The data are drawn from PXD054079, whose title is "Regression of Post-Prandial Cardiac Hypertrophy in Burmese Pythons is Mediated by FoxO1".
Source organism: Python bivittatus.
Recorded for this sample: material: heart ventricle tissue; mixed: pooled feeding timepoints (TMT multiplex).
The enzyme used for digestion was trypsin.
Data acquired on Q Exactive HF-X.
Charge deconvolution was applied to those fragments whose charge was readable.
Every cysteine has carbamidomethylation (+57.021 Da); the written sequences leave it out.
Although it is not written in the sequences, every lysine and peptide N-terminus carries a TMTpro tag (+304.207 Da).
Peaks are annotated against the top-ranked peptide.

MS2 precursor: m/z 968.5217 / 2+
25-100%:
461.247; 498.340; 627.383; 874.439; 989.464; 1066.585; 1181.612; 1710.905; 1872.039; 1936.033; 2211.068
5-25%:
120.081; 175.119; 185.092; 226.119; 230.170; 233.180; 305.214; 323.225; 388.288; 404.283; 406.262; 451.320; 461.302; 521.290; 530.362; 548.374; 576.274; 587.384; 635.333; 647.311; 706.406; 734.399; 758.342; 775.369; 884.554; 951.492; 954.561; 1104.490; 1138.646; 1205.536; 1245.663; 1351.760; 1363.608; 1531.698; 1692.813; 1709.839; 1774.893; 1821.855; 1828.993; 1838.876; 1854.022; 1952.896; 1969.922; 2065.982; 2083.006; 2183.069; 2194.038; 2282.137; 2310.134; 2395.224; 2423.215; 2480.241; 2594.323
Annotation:
175.119: y1
305.214: cleaved tag
406.262: b1
498.340: y4
521.290: b2
627.383: y5
635.333: b3
706.406: a4
734.399: b4
954.561: y8
1138.646: y10-CH4SO
1245.663: b9-CH4SO
1351.760: y12-CH4SO
1936.033: parent
Candidate sequences:
#1 TDNVM[+15.9949]TLVDEPLIR (confidence 90%)
Elemental formula: C77[13C]7H143N19[15N]2O28S
Monoisotopic mass: 1935.0308 Da
Precursor error: -1.0 ppm
Intensity explained: 23%
Bonds covered: 8 of 13
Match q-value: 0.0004